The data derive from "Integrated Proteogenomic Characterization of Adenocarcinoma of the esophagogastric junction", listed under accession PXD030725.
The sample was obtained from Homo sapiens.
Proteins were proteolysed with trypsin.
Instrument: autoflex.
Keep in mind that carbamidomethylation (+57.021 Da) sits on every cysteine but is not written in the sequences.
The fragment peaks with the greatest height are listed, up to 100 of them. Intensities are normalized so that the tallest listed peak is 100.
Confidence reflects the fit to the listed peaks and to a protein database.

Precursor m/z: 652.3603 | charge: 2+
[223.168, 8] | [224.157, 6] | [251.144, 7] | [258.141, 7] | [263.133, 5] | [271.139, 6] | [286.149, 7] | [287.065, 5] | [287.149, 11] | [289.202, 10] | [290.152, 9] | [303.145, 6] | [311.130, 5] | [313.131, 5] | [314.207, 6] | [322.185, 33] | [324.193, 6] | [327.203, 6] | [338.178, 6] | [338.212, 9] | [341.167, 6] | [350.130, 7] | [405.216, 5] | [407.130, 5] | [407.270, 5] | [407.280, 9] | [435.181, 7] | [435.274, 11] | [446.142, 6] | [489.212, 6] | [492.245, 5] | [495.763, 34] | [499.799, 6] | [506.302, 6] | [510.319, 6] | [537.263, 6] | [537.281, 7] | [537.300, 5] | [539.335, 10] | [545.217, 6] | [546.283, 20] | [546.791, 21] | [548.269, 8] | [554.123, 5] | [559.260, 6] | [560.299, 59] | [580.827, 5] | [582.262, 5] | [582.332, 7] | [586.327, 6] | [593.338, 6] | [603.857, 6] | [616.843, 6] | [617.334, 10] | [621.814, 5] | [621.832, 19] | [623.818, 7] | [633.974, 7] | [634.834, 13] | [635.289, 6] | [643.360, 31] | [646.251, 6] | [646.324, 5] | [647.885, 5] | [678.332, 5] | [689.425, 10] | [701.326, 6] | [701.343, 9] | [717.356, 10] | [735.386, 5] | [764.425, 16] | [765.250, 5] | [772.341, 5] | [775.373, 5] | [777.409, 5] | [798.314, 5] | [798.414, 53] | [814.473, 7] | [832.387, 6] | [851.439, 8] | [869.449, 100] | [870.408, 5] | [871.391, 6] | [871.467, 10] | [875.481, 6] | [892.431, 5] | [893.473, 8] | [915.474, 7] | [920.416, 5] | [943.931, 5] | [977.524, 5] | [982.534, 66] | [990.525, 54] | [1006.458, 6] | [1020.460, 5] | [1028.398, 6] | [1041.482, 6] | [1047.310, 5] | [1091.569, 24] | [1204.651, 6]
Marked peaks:
582.33	y4
798.41	y6
982.53	y8
560.30	y9^2
616.84	y10^2
322.19	b3
435.27	b4
506.30	b5
593.34	b6
869.45	b8
851.44	b8-18
643.36	prec-18^2
Suggested sequence: ALHLASEFFLR
Certainty: near certain
Elemental formula: C62H94N16O15; Error: -1.8 ppm; Cleavages seen: 8 of 10; Order taken from the database: F9-R11